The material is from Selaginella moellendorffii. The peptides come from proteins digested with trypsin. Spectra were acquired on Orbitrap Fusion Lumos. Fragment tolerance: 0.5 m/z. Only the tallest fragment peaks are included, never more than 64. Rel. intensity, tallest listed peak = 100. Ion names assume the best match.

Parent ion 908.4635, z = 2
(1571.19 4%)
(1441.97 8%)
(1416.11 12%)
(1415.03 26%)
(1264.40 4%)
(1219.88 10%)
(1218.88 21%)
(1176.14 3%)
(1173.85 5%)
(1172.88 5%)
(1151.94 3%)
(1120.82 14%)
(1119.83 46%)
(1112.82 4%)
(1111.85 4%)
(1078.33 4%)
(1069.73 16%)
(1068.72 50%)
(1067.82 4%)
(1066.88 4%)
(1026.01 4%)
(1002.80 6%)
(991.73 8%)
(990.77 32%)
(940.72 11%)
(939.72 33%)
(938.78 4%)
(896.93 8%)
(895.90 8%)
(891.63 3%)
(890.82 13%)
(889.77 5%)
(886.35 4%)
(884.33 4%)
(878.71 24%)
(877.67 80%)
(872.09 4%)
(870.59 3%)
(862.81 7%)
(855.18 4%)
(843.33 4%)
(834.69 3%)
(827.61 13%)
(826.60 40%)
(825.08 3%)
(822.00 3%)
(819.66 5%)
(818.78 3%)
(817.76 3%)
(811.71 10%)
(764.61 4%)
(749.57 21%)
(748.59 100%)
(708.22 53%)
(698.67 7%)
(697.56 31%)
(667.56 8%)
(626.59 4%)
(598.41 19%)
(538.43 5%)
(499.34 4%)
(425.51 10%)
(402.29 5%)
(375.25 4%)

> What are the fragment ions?
y6 (748.59) | y7 (877.67) | y12(2+) (708.22) | b9 (1068.72) | y9 (1119.83) | b7 (826.60) | b8 (939.72) | y8 (990.77) | b6 (697.56) | y12 (1415.03) | y7+i (878.71) | y10 (1218.88) | y6+i (749.57) | b5 (598.41) | b9+i (1069.73) | y9+i (1120.82) | b7+i (827.61) | y12+i (1416.11) | b8+i (940.72) | y10+i (1219.88) | y8+i (991.73) | b12 (1441.97) | b6+i (698.67) | b3 (402.29) | b4 (499.34) | y13(2+) (764.61)

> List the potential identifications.
(ac)-MDLPVVELEPYLEAR, probability 0.99